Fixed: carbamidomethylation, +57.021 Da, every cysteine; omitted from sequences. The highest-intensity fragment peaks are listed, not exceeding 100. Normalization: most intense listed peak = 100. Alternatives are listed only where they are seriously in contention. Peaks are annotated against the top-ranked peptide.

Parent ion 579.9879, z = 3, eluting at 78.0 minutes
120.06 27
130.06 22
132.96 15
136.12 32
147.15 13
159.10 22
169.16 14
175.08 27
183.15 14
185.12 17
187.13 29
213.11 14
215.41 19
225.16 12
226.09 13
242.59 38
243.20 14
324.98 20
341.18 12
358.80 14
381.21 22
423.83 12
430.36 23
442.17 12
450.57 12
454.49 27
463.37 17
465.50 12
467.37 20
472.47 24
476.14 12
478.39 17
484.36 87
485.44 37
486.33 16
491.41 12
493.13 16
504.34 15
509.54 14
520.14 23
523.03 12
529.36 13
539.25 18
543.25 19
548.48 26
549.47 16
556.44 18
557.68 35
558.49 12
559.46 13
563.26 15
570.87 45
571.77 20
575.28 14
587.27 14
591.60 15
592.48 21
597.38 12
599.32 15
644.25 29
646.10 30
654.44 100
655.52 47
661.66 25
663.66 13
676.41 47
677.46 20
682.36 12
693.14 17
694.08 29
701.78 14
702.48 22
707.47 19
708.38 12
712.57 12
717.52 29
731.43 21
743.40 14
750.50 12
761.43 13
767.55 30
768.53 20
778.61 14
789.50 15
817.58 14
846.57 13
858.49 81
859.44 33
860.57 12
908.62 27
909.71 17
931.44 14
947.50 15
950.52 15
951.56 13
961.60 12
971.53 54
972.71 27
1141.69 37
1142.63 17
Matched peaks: y1 +R (175.08); y4 +PIV (484.36); y5 +I (597.38); y6 +G (654.44); y7 +L (767.55); b4 (529.36); b7 +EAE (858.49); b8 +I (971.53); b10 +LG (1141.69); b12++ +IP (676.41); y4-NH3 (467.37); b2-H2O (226.09); y4 13C (485.44); y6 13C (655.52); b7 13C (859.44); b8 13C (972.71); b10 13C (1142.63)
Candidates, best first:
#1 DQEREAEILGIPIVR 99%
PTMs: none; Molecular formula: C75H128N22O25; Calculated mass: 1736.9421 Da; Precursor error: -0.1 ppm; Intensity explained: 31%; Protein: Uncharacterized protein (TGME49_284620, S8FB83); Location: 521-535; Taxon: Toxoplasma gondii; Measured neutral mass: 1736.942 Da; Residues whose order the peaks leave open: D1-R4, E5-E7, I13-V14

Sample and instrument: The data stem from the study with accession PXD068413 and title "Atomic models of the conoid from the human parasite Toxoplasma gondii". The sample under study is from Toxoplasma gondii. Protease used: trypsin. Mass spectrometer used: Orbitrap Eclipse. Fragment tolerance: 0.5 m/z.